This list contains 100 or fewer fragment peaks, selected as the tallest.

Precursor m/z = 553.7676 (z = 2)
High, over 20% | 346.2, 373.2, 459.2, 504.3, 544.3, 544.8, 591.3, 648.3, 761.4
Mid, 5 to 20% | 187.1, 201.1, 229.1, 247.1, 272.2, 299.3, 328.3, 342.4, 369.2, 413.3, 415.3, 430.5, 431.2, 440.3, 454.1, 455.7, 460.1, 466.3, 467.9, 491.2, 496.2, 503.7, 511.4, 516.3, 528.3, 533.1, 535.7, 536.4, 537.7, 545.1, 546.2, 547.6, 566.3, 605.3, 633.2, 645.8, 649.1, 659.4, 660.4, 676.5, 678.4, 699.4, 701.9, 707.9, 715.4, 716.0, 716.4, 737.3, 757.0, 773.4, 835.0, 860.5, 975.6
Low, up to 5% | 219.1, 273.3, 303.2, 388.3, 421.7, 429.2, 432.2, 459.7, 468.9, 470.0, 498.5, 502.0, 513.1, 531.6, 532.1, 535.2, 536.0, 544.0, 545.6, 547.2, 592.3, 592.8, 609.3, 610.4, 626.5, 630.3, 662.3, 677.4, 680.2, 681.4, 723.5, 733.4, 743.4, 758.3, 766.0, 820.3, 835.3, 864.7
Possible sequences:
1) MDVLGSMTPR, 99%
Chemical formula: C45H79N13O15S2; Theoretical neutral mass: 1105.5260 Da; Share of listed intensity explained: 47%; Protein match: Myosin motor domain-containing protein (AB1Y20_021352, A0AB34JKD2); Neutral mass: 1105.521 Da
Marked peaks:
y2	272.2
y3	373.2
y4	504.3
y5	591.3
y6	648.3
y7	761.4
y8	860.5
y9	975.6
b2	247.1
b3	346.2
b4	459.2
b5	516.3
b8	835.3
y6-H2O	630.3
y7-H2O	743.4
b2-H2O	229.1
b3-H2O	328.3
a2	219.1
a4	431.2
parent-H2O(2+)	544.3
y5 isotope	592.3

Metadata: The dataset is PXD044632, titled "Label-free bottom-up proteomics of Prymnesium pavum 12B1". Organism: Prymnesium parvum. Recorded for this sample: strain: 12B1; material: lyophilized cell pellet; extract: tryptic peptides (urea/SDS lysate). Proteins were digested with trypsin. Acquired on Orbitrap Fusion with CID. Fragment tolerance: 0.5 m/z.